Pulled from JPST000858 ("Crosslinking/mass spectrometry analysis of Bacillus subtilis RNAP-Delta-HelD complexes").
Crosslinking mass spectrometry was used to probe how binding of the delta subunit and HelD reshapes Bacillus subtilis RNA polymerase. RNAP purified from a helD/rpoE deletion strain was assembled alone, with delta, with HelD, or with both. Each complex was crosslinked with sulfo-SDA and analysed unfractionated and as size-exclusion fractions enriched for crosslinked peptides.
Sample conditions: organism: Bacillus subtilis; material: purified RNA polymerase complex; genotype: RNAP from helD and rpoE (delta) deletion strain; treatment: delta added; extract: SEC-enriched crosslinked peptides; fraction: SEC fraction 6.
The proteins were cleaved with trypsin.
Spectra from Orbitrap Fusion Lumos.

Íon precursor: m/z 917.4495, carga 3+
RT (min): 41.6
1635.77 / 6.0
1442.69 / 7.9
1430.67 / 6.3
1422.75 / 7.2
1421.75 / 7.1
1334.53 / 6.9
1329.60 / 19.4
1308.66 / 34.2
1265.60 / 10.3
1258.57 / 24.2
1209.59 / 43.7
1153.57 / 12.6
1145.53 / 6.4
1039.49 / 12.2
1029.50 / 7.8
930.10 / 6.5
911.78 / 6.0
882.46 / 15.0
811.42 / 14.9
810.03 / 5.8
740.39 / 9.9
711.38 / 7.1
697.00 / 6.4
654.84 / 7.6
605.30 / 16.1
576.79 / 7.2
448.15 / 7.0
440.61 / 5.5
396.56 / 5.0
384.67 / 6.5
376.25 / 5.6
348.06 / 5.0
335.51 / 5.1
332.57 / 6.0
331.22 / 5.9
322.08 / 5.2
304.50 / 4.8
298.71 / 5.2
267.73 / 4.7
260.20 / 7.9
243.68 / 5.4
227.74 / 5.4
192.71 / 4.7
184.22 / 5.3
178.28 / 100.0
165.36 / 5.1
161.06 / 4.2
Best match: FVSDHPELNIGVIANDM[+15.9949]AASTYELK (prob. 0.90)
Modifications: oxidation on M17
Monoisotopic mass: 2749.3269 Da
Explained intensity: 52%
Cleavages seen: 11 of 24
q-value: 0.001
Measured neutral mass: 2749.327 Da
Order taken from the database: F1-N9, N15-D16, S20-E23, L24-K25
What each peak is:
1635.77 / 6.0 "unknown"
1442.69 / 7.9 "y13+"
1430.67 / 6.3 "unknown"
1422.75 / 7.2 "b13+ M+1"
1421.75 / 7.1 "b13+"
1334.53 / 6.9 "unknown"
1329.60 / 19.4 "y12+"
1308.66 / 34.2 "b12+"
1265.60 / 10.3 "y12-CH4SO+"
1258.57 / 24.2 "y11+"
1209.59 / 43.7 "b11+"
1153.57 / 12.6 "unknown"
1145.53 / 6.4 "unknown"
1039.49 / 12.2 "b9+"
1029.50 / 7.8 "y9+"
930.10 / 6.5 "unknown"
911.78 / 6.0 "prec-NH3+++"
882.46 / 15.0 "y8+"
811.42 / 14.9 "y7+"
810.03 / 5.8 "unknown"
740.39 / 9.9 "y6+"
711.38 / 7.1 "b13++"
697.00 / 6.4 "unknown"
654.84 / 7.6 "b12++"
605.30 / 16.1 "b11++"
576.79 / 7.2 "b10++"
448.15 / 7.0 "int(ANDM[+15.9949])"
440.61 / 5.5 "unknown"
396.56 / 5.0 "unknown"
384.67 / 6.5 "unknown"
376.25 / 5.6 "unknown"
348.06 / 5.0 "unknown"
335.51 / 5.1 "unknown"
332.57 / 6.0 "unknown"
331.22 / 5.9 "unknown"
322.08 / 5.2 "unknown"
304.50 / 4.8 "unknown"
298.71 / 5.2 "unknown"
267.73 / 4.7 "unknown"
260.20 / 7.9 "y2+"
243.68 / 5.4 "unknown"
227.74 / 5.4 "unknown"
192.71 / 4.7 "unknown"
184.22 / 5.3 "unknown"
178.28 / 100.0 "unknown"
165.36 / 5.1 "unknown"
161.06 / 4.2 "unknown"